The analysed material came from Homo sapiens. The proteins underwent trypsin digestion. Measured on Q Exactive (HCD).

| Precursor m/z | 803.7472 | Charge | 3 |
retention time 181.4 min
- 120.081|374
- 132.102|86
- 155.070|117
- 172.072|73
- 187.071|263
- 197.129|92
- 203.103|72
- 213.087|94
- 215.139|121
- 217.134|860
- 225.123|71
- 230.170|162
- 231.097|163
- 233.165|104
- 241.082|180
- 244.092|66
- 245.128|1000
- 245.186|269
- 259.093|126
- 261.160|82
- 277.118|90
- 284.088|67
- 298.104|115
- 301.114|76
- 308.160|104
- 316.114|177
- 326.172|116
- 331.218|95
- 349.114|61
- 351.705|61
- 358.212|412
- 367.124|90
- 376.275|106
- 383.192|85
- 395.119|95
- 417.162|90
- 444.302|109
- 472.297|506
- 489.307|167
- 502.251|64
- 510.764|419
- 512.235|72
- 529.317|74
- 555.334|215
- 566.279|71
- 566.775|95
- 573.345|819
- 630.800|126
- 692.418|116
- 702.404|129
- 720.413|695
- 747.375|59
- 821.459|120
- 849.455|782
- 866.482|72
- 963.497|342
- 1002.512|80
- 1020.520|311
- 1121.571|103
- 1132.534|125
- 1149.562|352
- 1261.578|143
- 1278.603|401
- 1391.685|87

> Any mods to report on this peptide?
Yes. Modification entry: a TMT 6/10/11-plex tag on the N-terminus.

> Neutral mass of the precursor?
Neutral mass = 3 × (m/z − 1.00728) = 2408.220 Da.

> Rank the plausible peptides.
* [TMT6plex]-EITFENGEELTEEGLPFLI [99%]

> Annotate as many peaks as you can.
132.102	y1
245.186	y2
489.307	y4
472.297	b2
573.345	b3
720.413	b4
849.455	b5
963.497	b6
1020.520	b7
1149.562	b8
1278.603	b9
1391.685	b10
555.334	b3-H2O
702.404	b4-H2O
1002.512	b7-H2O
1132.534	b8-NH3
1261.578	b9-NH3
331.218	a1
444.302	a2
692.418	a4
821.459	a5
1121.571	a8
172.072	internal NG
187.071	internal GE
197.129	internal IT-H2O
203.103	internal TE-CO
213.087	internal TE-H2O
215.139	internal IT
217.134	internal PF-CO
231.097	internal TE
233.165	internal FL-CO
241.082	internal EE-H2O
244.092	internal EN
245.128	internal PF
259.093	internal EE
261.160	internal FL
277.118	internal FE
298.104	internal GEE-H2O
301.114	internal ENG
316.114	internal GEE
358.212	internal LPF
417.162	internal TEEG
120.081	Imm-F
230.170	whole tag